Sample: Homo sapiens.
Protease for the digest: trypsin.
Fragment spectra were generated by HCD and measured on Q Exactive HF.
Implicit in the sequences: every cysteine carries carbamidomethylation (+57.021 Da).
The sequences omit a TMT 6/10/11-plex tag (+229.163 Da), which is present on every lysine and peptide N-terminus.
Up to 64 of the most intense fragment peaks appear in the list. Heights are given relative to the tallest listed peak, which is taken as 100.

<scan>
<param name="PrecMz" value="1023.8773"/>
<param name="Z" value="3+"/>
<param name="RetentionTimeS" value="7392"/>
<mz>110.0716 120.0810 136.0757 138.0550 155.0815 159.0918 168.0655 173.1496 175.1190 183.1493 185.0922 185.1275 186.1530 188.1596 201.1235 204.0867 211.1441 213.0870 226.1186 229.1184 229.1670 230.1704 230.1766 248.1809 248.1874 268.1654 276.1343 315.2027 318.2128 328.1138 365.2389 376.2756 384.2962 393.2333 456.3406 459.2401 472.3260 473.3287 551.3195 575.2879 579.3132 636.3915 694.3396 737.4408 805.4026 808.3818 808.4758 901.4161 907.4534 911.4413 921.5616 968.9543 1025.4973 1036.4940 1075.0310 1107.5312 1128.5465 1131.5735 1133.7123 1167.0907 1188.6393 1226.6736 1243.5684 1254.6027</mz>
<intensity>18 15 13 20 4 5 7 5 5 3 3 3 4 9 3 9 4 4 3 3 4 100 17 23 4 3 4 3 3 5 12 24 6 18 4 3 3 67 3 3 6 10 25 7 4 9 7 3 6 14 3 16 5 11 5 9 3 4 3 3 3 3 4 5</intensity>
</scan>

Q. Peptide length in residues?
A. Length: 22 residues.

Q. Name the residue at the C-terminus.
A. K = lysine.

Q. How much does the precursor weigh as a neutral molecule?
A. 3068.610 Da, from (m/z − 1.00728) × 3.

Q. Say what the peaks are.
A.
- y1, 376.2756
- y2, 473.3287
- y3, 636.3915
- y4, 737.4408
- y5, 808.4758
- y6, 921.5616
- y8, 1133.7123
- y19++, 1188.6393
- b1, 393.2333
- b2, 579.3132
- b3, 694.3396
- b4, 808.3818
- b5, 907.4534
- b6, 1036.4940
- b7, 1107.5312
- b8, 1254.6027
- b11++, 805.4026
- b13++, 911.4413
- b14++, 968.9543
- b15++, 1025.4973
- b16++, 1075.0310
- b17++, 1131.5735
- b18++, 1167.0907
- a1, 365.2389
- a2, 551.3195
- internal PD-CO, 185.0922
- internal IA, 185.1275
- internal VE-CO, 201.1235
- internal PD, 213.0870
- internal VE, 229.1184
- internal FQ, 276.1343
- internal PDD, 328.1138
- Imm-F, 120.0810
- Imm-Y, 136.0757
- Imm-W, 159.0918
- tag ion, 230.1704

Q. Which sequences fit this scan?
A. YWDNVEAFQARPDDLVIATYPK
P(correct): 99%

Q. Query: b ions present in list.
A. b1, b2, b3, b4, b5, b6, b7, b8, b11, b13, b14, b15, b16, b17 and b18.

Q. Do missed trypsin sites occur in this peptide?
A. No missed cleavages.

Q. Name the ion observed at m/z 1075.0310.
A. The signal at m/z 1075.0310 is annotated b16++: the first 16 residues (YWDNVEAFQARPDDLV), charge 2+.

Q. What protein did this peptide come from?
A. Sulfotransferase 1E1 (SULT1E1, P49888), residues 26 to 47.